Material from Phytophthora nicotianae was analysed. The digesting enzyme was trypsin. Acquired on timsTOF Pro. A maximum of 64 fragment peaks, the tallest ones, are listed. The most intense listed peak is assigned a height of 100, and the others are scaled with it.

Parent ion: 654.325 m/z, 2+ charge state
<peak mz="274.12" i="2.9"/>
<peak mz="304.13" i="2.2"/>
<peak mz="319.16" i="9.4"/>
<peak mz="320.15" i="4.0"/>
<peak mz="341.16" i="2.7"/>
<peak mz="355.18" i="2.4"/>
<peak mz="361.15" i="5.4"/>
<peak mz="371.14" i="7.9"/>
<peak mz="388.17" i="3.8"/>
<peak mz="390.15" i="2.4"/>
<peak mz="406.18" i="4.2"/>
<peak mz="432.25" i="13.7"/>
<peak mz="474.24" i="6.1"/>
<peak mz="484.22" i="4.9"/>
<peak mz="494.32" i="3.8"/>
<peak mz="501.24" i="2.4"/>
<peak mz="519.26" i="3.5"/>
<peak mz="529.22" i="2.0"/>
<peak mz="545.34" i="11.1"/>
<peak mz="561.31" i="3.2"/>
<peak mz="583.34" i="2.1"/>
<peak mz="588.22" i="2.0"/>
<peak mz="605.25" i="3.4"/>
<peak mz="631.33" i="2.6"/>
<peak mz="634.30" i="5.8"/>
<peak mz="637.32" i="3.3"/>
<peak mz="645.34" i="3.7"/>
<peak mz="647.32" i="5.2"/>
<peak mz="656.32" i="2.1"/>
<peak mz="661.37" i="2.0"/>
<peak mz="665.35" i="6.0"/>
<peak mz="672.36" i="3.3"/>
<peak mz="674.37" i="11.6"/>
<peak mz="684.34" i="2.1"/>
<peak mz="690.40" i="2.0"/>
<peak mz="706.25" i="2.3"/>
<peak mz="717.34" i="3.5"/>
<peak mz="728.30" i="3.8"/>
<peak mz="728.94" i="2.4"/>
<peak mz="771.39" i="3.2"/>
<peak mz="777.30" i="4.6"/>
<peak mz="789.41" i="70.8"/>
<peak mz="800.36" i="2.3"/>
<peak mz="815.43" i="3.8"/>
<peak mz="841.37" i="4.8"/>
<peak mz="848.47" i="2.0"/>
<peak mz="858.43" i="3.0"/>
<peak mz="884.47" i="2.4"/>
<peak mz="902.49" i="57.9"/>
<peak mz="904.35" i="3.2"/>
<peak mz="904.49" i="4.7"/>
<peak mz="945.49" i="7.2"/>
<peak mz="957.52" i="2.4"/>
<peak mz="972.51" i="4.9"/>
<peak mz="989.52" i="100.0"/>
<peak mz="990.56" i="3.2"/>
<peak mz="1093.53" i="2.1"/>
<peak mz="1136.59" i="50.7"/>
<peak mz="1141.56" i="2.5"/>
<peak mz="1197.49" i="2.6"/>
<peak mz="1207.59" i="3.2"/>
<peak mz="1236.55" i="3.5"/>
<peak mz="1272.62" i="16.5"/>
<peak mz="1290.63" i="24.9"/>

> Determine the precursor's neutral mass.
1306.635 Da, calculated as (m/z − 1.00728) × 2.

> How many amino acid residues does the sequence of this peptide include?
It contains 12 residues.

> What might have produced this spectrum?
#1 GNFSLDEILGDK | 99%

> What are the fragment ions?
mz,ion
319.16,y3
432.25,y4
545.34,y5
674.37,y6
789.41,y7
902.49,y8
989.52,y9
1136.59,y10
406.18,b4
519.26,b5
634.30,b6
771.39,y7-H2O
884.47,y8-H2O
972.51,y9-NH3
388.17,b4-H2O
501.24,b5-H2O
645.34,precursor-H2O++

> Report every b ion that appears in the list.
b4, b5 and b6.